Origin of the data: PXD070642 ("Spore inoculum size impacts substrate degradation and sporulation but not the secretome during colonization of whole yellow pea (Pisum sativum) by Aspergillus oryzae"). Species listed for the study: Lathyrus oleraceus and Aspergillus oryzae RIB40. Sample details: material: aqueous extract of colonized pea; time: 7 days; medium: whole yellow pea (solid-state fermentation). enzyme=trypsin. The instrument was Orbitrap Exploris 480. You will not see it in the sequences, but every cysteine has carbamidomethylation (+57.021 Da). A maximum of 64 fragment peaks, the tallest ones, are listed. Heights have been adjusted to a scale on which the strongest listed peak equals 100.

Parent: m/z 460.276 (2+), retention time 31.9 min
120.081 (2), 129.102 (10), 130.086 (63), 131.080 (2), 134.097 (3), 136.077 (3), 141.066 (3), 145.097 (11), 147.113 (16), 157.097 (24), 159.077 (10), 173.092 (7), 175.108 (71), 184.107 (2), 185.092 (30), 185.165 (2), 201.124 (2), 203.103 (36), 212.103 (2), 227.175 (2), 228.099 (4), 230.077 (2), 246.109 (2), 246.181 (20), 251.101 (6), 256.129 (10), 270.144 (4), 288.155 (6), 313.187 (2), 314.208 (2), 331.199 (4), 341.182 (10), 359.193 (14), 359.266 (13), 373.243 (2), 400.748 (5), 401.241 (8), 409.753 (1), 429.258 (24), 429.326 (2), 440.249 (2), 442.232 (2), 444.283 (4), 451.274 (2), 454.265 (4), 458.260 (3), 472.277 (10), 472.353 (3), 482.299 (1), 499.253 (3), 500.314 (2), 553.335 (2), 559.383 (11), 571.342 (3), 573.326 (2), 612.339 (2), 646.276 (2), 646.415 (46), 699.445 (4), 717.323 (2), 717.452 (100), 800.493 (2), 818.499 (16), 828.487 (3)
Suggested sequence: TTASSIIVK
Match confidence: secure, 99%
Calculated mass: 918.5386 Da | Share of listed intensity explained: 80% | Cleavages seen: 8 of 8 | Taxon: Aspergillus oryzae | Precursor neutral mass: 918.537 Da | Order taken from the database: none
Fragment matches: 129.102 = y1-H2O, 130.086 = y1-NH3, 131.080 = int AS-CO, 141.066 = int AS-H2O, 145.097 = int TA-CO, 147.113 = y1, 159.077 = int AS, 173.092 = int TA, 175.108 = a2, 185.092 = b2-H2O, 201.124 = int SI, 203.103 = b2, 227.175 = int II, 228.099 = int ASS-H2O, 246.109 = int ASS, 246.181 = y2, 256.129 = b3-H2O, 270.144 = int SSI-H2O, 288.155 = int SSI, 314.208 = int SII, 359.193 = int ASSI, 359.266 = y3, 400.748 = y8-H2O 2+, 401.241 = y8-NH3 2+, 409.753 = y8 2+, 451.274 = parent-H2O 2+, 472.353 = y4, 559.383 = y5, 646.415 = y6, 699.445 = y7-H2O, 717.452 = y7, 800.493 = y8-H2O, 818.499 = y8